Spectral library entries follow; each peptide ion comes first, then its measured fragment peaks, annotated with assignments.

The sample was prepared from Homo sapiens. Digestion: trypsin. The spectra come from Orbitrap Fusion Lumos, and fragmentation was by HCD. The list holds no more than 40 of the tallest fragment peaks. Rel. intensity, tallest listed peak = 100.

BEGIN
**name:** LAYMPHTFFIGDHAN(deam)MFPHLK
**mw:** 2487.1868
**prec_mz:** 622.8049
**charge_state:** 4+
Peak m/z;Intensity;assignment
175.119;20;
184.073;44;
185.128;46;b2+
219.113;29;
235.107;32;internal AY
235.119;100;internal PH
260.197;16;y2+
267.116;39;
267.149;22;
303.177;13;
382.189;24;internal FPH
450.247;24;
494.310;41;y4+
526.753;14;
548.275;17;y9++
595.337;17;
597.315;25;
632.311;24;
638.313;28;y16+++
664.660;58;
670.664;88;y17+++
712.342;47;
750.347;19;
764.375;18;y13++
772.418;48;y6+
792.375;25;y20+++
808.396;13;
837.912;28;y14++
840.403;27;
841.404;29;
879.427;21;y15-H2O++
887.446;35;y7+
888.439;82;y15++
911.440;26;
956.970;17;y16++
958.484;29;y8+
983.478;15;
996.982;15;y17-NH3++
1005.490;60;y17++
1035.520;14;
END
How sure: 0.99